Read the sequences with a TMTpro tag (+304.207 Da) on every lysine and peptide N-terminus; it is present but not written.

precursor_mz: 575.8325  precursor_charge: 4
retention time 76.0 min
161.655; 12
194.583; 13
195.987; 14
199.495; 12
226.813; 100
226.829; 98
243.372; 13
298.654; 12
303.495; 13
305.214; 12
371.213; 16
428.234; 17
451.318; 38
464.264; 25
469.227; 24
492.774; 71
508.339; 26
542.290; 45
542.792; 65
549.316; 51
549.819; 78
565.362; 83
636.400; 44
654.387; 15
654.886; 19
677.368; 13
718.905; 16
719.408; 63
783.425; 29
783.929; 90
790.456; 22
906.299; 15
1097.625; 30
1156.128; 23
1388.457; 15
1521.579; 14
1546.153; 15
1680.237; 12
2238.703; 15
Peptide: TGDVIHGLPLEEVAGGK
Probability: 99%
Alternatives: nothing close
Chemical formula: C90[13C]14H172N22[15N]4O31; Theoretical neutral mass: 2299.3033 Da; Error: -1.0 ppm; Intensity explained: 39%; Cleavages seen: 11 of 16; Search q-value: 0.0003; Observed mass: 2299.301 Da; Stretches of unproven order: T1-I5, P9-L10
Assigned peaks:
m/z 305.214: cleaved tag
m/z 451.318: y1
m/z 464.264: b6^2
m/z 469.227: internal-PLEE
m/z 492.774: b7^2
m/z 508.339: y2
m/z 549.316: b8^2
m/z 565.362: y3
m/z 636.400: y4
m/z 654.387: b10^2
m/z 654.886: b10^2+i
m/z 718.905: b11^2
m/z 783.425: b12^2
m/z 790.456: b5
m/z 1097.625: b8

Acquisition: The peptides come from proteins digested with trypsin. These spectra were measured on Orbitrap Fusion Lumos.